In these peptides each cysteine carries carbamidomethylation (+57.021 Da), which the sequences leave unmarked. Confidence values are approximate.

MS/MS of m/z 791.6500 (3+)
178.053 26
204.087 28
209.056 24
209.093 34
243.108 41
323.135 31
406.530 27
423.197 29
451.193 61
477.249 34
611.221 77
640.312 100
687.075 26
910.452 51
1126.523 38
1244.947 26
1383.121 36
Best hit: (-17.03)-QPNQCTQCSCSEGNVYCGLK
ID confidence: fairly high, 90%
Could also be: none found
Chemical formula: C93H145N29O36S4
Explained intensity: 72%
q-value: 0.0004
From protein: Chordin-like protein 1 (CHRDL1, Q9BU40)
Position in protein: 138-157
Measured neutral mass: 2371.928 Da
Fragment matches:
b2	209.093
int NQ	243.108
b3	323.135
a4	423.197
b4	451.193
y4	477.249
b5	611.221
y5	640.312
y8	910.452
y10	1126.523

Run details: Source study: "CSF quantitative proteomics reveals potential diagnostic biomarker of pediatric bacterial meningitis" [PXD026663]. Sample species: Homo sapiens. Conditions of this sample: material: cerebrospinal fluid. The proteins had been digested by trypsin. Which instrument? Q Exactive. Peaks come from MaxQuant's processed lists, in which most multiply charged fragments are given as 1+.